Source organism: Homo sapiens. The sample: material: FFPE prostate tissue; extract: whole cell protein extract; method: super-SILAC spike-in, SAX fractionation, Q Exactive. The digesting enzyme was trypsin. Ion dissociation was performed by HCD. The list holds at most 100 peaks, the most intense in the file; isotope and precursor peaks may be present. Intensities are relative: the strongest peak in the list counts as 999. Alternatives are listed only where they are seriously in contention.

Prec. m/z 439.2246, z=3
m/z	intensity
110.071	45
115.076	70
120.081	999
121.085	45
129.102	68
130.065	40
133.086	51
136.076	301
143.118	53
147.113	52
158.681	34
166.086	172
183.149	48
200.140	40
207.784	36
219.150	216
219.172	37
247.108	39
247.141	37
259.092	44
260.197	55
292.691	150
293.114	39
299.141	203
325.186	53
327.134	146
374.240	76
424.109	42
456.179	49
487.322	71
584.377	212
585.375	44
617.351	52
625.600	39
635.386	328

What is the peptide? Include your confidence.
YYEEFPINLK
Match confidence: 0.99
Lower-ranked matches: nothing close

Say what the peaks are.
120.081 imm F | 136.076 imm Y | 584.377 y5 | 299.141 a2 | 292.691 y5(2+) | 327.134 b2 | 374.240 y3 | 487.322 y4 | 129.102 y1-18 | 260.197 y2 | 325.186 internal PIN | 147.113 y1 | 456.179 b3 | 121.085 imm F isotope | 585.375 y5 isotope | 259.092 internal EE | 293.114 internal YE

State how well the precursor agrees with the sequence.
Error +1.8 ppm vs. calculated m/z 439.2238.

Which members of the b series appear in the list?
b2 and b3.

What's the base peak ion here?
m/z: 120.081 | Ion: imm F | Description: the immonium ion of phenylalanine

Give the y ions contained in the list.
y1, y2, y3, y4 and y5.